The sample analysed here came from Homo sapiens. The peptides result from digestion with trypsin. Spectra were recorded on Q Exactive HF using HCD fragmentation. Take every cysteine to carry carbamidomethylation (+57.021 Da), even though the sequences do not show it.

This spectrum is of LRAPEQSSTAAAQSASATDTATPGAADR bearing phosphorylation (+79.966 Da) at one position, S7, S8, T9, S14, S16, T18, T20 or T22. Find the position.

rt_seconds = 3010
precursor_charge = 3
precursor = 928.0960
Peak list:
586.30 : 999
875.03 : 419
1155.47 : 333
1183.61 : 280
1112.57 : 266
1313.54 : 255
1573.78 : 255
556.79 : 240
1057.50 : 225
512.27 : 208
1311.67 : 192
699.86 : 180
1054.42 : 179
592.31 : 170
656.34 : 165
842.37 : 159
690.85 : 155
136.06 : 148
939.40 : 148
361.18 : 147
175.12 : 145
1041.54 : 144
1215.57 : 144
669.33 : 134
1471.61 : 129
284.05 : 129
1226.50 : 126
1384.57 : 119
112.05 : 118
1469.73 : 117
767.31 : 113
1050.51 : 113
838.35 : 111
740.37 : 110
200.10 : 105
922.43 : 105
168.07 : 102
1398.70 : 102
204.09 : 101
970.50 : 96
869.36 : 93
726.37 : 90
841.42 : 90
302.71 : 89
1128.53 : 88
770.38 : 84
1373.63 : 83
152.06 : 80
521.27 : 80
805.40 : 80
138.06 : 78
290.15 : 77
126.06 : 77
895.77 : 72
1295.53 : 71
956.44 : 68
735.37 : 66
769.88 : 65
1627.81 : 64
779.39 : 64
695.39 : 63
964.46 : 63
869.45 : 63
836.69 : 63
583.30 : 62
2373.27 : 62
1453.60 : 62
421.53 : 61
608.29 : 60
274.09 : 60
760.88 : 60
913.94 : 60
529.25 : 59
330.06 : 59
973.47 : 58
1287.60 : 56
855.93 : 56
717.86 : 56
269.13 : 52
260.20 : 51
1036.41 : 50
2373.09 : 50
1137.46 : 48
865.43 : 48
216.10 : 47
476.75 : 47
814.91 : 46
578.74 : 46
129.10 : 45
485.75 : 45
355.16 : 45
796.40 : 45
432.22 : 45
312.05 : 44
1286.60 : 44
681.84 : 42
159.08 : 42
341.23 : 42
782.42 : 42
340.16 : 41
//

T22, not T20, is consistent with y7 at 767.31 and y8 at 838.35. With the modification on T22 there is a fit to y7 at 767.31, y9 at 939.40 and y10 at 1054.42; with it on T18 there is not. Judged by y9 at 939.40, y10 at 1054.42 and y11 at 1155.47, the fit is to T22 and not to S16. Assigned site T22: LRAPEQSSTAAAQSASATDTAT(ph)PGAADR.

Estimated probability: 0.99
Annotated peaks:
- 159.08: int(SA)
- 175.12: y1
- 200.10: int(AQ)
- 216.10: int(QS)
- 290.15: y2
- 341.23: b3
- 355.16: int(PEQ)
- 361.18: y3
- 432.22: y4
- 476.75: b9-H2O(2+)
- 485.75: b9(2+)
- 512.27: b10-H2O(2+)
- 521.27: b10(2+)
- 529.25: y11-H3PO4(2+)
- 556.79: b11(2+)
- 583.30: b12-H2O(2+)
- 586.30: y6
- 592.31: b12(2+)
- 608.29: y13-H3PO4(2+)
- 656.34: b13(2+)
- 669.33: y7-H3PO4
- 690.85: b14-H2O(2+)
- 695.39: b6
- 699.86: b14(2+)
- 726.37: b15-H2O(2+)
- 735.37: b15(2+)
- 740.37: y8-H3PO4
- 767.31: y7
- 769.88: b16-H2O(2+)
- 770.38: b16-NH3(2+)
- 782.42: b7
- 805.40: b17-H2O(2+)
- 838.35: y8
- 841.42: y9-H3PO4
- 855.93: b18-H2O(2+)
- 869.45: b8
- 939.40: y9
- 956.44: y10-H3PO4
- 964.46: b20-NH3(2+)
- 970.50: b9
- 1036.41: y10-H2O
- 1041.54: b10
- 1054.42: y10
- 1057.50: y11-H3PO4
- 1112.57: b11
- 1128.53: y12-H3PO4
- 1137.46: y11-H2O
- 1155.47: y11
- 1183.61: b12
- 1215.57: y13-H3PO4
- 1226.50: y12
- 1286.60: y14-H3PO4
- 1287.60: y14-H3PO4 iso1
- 1295.53: y13-H2O
- 1311.67: b13
- 1313.54: y13
- 1373.63: y15-H3PO4
- 1384.57: y14
- 1398.70: b14
- 1453.60: y15-H2O
- 1469.73: b15
- 1471.61: y15
- 1627.81: b17